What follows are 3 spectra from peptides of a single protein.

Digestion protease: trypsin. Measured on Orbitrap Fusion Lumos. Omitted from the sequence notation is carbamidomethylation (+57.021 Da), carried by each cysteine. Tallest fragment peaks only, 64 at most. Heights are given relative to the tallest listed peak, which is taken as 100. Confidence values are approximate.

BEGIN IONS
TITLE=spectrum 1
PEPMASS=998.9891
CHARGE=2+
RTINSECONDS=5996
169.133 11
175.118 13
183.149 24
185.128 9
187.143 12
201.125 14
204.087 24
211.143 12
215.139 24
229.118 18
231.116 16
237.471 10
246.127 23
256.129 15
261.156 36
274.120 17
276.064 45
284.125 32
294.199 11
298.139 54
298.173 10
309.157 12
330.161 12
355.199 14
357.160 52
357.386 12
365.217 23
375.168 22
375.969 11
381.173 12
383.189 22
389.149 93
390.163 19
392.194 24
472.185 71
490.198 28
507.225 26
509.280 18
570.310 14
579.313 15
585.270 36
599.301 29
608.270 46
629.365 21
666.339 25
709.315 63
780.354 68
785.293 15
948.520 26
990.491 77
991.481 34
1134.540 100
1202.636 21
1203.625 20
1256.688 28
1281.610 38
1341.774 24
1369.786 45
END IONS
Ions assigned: y2 261.156 | y3 392.194 | y4 507.225 | y5 608.270 | y6 709.315 | y7 780.354 | y9 990.491 | y11 1134.540 | y12 1281.610 | b2 229.118 | b3 389.149 | y3-NH3 375.168 | y4-NH3 490.198 | b5-H2O 585.270 | a2 201.125 | PI-CO internal 183.149 | IA internal 185.128 | LT-CO internal 187.143 | PI internal 211.143 | LT internal 215.139 | CL-CO internal 246.127 | CL internal 274.120 | DC internal 276.064 | SPI internal 298.173 | GSPI internal 355.199 | PIATTD internal 599.301
Peptide candidates:
  IDCLTLFGSPIATTDMNK: 0.95

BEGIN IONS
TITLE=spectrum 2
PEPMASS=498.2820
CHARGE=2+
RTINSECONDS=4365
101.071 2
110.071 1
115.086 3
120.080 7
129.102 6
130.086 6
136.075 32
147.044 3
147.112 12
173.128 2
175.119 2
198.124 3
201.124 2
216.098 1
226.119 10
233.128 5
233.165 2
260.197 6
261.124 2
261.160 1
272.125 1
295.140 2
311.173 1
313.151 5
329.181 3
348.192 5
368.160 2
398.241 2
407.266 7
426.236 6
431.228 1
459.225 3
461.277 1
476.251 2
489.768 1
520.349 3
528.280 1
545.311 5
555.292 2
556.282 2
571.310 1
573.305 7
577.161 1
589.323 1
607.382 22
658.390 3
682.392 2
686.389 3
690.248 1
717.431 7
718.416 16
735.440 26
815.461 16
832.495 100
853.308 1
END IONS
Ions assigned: y1 147.112 | y2 260.197 | y3 407.266 | y4 520.349 | y5 607.382 | y6 735.440 | y7 832.495 | b2 261.124 | y1-H2O 129.102 | y1-NH3 130.086 | y6-H2O 717.431 | y6-NH3 718.416 | y7-NH3 815.461 | a2 233.128 | precursor-NH3++ 489.768 | SL-CO internal 173.128 | PQ-CO internal 198.124 | SL internal 201.124 | QS internal 216.098 | PQ internal 226.119 | LF-CO internal 233.165 | LF internal 261.160 | PQS-H2O internal 295.140 | QSL-H2O internal 311.173 | PQS internal 313.151 | QSL internal 329.181 | SLF internal 348.192 | PQSL internal 426.236 | SLFL internal 461.277 | QSLF internal 476.251 | PQSLF internal 573.305 | PQSLFL internal 686.389 | Imm-Q 101.071 | Imm-F 120.080 | Imm-Y 136.075
Peptide candidates:
  YPQSLFLK: 0.99

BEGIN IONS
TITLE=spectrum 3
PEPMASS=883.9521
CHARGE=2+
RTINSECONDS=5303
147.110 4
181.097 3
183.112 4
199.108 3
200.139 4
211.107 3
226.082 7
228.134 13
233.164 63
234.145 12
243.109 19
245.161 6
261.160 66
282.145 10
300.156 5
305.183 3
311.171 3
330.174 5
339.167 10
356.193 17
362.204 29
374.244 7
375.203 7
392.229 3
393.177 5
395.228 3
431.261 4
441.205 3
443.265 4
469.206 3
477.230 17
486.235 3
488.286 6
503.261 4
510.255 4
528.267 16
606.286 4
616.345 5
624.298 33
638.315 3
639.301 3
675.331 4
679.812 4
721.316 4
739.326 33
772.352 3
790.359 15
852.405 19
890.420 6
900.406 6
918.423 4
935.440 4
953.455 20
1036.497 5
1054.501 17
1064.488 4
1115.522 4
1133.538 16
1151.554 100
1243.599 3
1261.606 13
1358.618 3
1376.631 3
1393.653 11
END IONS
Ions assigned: y1 147.110 | y2 234.145 | y3 305.183 | y4 362.204 | y5 477.230 | y6 624.298 | y7 739.326 | y8 852.405 | y9 953.455 | y10 1054.501 | y11 1151.554 | y13 1393.653 | b2 261.160 | b3 374.244 | b4 488.286 | b5 616.345 | y6-H2O 606.286 | y7-H2O 721.316 | y9-H2O 935.440 | y10-H2O 1036.497 | y11-H2O 1133.538 | y12-H2O 1261.606 | y13-NH3 1376.631 | a2 233.164 | PT-H2O internal 181.097 | PT internal 199.108 | IN-CO internal 200.139 | IN internal 228.134 | NQ internal 243.109 | PTT-H2O internal 282.145 | PTT internal 300.156 | INQ internal 356.193 | FIN internal 375.203 | NQPT internal 441.205 | FINQ internal 503.261 | PTTLD internal 528.267 | PTTLDF internal 675.331
Peptide candidates:
  LFINQPTTLDFDGASK: 0.99

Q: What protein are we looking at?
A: Thioredoxin domain-containing protein (g.24038, A0A1B6GKS1, Cuerna arida).

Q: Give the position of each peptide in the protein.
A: YPQSLFLK (49-56), LFINQPTTLDFDGASK (192-207), IDCLTLFGSPIATTDMNK (256-273).

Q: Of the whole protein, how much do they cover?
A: Coverage by residue: 42 of 286 (15%).